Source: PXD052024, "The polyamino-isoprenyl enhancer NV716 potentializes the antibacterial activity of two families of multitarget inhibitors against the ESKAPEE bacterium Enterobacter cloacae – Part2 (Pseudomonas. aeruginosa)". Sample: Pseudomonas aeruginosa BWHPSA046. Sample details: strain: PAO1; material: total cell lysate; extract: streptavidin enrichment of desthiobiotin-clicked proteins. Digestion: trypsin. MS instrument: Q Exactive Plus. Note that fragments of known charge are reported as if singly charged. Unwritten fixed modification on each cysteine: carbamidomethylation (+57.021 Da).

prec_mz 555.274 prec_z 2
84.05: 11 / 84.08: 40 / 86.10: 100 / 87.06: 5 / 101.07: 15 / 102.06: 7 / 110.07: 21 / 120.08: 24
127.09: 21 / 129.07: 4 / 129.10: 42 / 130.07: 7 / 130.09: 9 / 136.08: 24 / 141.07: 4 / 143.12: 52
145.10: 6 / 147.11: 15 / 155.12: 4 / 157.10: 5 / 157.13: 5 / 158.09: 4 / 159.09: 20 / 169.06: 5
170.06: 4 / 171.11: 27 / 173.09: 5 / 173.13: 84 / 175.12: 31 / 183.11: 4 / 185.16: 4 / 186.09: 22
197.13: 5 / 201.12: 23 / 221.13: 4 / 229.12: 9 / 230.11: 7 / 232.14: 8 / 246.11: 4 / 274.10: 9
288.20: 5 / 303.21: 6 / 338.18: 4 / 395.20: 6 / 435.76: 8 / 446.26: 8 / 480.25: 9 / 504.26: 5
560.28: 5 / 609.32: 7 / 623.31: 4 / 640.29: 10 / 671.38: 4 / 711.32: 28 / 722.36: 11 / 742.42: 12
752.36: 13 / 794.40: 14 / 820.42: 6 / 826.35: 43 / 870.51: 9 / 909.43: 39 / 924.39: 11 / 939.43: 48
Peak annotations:
86.10 → imm. L/I
136.08 → imm. Y
143.12 → a2
158.09 → y1-NH3
171.11 → b2
175.12 → y1
338.18 → y2
480.25 → y4
640.29 → y5
711.32 → y6
826.35 → y7
939.43 → y8
Suggested sequence: AVLDACAAYR (confidence 0.99)
Elemental formula: C47H76N14O15S
Monoisotopic mass: 1108.5335 Da
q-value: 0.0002
Protein: 5-oxoprolinase subunit A 3 (pxpA3, Q9HVR0)
Observed mass: 1108.533 Da
Order not shown by the fragments: A1-V2